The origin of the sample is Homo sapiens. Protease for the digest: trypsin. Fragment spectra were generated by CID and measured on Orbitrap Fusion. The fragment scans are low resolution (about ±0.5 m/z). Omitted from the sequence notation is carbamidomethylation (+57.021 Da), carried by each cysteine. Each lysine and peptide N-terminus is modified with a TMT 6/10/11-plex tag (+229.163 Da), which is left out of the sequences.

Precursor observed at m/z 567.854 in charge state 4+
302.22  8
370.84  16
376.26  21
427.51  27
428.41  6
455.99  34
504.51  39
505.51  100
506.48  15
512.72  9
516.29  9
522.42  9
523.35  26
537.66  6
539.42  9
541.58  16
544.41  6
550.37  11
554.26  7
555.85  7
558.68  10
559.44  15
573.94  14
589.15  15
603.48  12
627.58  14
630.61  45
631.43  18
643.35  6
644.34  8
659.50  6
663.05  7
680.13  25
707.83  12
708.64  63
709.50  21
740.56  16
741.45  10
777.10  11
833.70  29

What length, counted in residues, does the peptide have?
The peptide has 17 residues.

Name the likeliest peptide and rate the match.
QIGVLLGVLDSDIIVQK - very high

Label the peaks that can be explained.
b8^2+ at 505.51 | y11^2+ at 708.64 | y9^2+ at 630.61 | y2 at 504.51 | b7^2+ at 455.99 | b14^2+ at 833.70 | y10^2+ at 680.13 | y1 at 376.26 | b5 at 740.56 | y8^2+ at 573.94 | b4 at 627.58 | y3 at 603.48 | b13^2+ at 777.10 | b5 M+1 at 741.45 | y3^2+ at 302.22 | b11^2+ at 663.05

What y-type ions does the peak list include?
y1, y2, y3, y8, y9, y10 and y11.